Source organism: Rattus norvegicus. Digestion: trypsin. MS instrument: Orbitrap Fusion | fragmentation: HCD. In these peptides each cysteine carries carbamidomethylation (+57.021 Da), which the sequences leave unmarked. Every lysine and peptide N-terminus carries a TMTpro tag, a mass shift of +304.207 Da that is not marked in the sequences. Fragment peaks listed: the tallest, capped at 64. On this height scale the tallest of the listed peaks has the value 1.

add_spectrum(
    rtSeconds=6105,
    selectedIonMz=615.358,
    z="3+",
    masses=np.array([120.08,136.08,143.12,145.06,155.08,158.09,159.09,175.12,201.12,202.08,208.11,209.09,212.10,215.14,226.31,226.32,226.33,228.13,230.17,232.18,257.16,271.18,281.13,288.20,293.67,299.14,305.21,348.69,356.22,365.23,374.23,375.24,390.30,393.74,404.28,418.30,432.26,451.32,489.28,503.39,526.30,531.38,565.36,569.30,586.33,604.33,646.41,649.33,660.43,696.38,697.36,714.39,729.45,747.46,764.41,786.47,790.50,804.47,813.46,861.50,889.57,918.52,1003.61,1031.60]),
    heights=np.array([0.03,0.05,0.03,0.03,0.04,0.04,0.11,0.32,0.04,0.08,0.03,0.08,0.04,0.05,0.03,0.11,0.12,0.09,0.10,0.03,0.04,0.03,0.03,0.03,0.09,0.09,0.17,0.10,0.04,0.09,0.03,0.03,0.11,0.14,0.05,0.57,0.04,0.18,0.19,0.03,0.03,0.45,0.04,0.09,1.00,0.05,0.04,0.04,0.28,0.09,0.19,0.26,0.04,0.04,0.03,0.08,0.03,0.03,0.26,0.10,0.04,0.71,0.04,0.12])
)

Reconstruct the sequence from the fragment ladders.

Taking the precursor at m/z 615.358 with its charge of 3+, we get a neutral mass of 1843.052 Da.

y series, read from the C-terminus, starting from water plus a proton (19.018):
y1 175.12: +156.10 = R
y2 288.20: +113.08 = L/I
y3 375.24: +87.04 = S
y4 432.26: +57.02 = G
y5 489.28: +57.02 = G
y6 586.33: +97.05 = P
y7 714.39: +128.06 = Q
y8 813.46: +99.07 = V
Final y -> MH+: 1030.60 = a gap of unknown composition

b ladder, read from the N-terminal end, beginning with a proton (1.007):
b1 418.30: +417.29 = L/I with the terminal +304.21
b2 531.38: +113.08 = L/I
b3 660.43: +129.05 = E
b4 747.46: +87.03 = S
b5 804.47: +57.01 = G
b6 861.50: +57.03 = G
b7 918.52: +57.02 = G
b8 1031.60: +113.08 = L/I

The peptide in the match is LLESGGGLVQPGGSLR, at 1843.049 Da by calculation. Telling L from I takes more than these masses.

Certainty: high, 99%
Ions assigned: [(175.12, "y1 +R"), (288.20, "y2 +L"), (375.24, "y3 +S"), (432.26, "y4 +G"), (489.28, "y5 +G"), (586.33, "y6 +P"), (293.67, "y6(2+)"), (714.39, "y7 +Q"), (813.46, "y8 +V"), (418.30, "b1 +L"), (531.38, "b2 +L"), (660.43, "b3 +E"), (747.46, "b4 +S"), (804.47, "b5 +G"), (861.50, "b6 +G"), (918.52, "b7 +G"), (1031.60, "b8 +L"), (158.09, "y1-NH3"), (271.18, "y2-NH3"), (569.30, "y6-NH3"), (696.38, "y7-H2O"), (697.36, "y7-NH3"), (348.69, "y7-H2O(2+)"), (729.45, "b4-H2O"), (786.47, "b5-H2O"), (390.30, "a1"), (503.39, "a2"), (1003.61, "a8"), (145.06, "SG internal"), (155.08, "PG internal"), (201.12, "SL internal"), (202.08, "SGG internal"), (212.10, "PGG internal"), (228.13, "VQ internal"), (299.14, "PGGS internal"), (305.21, "intact tag")]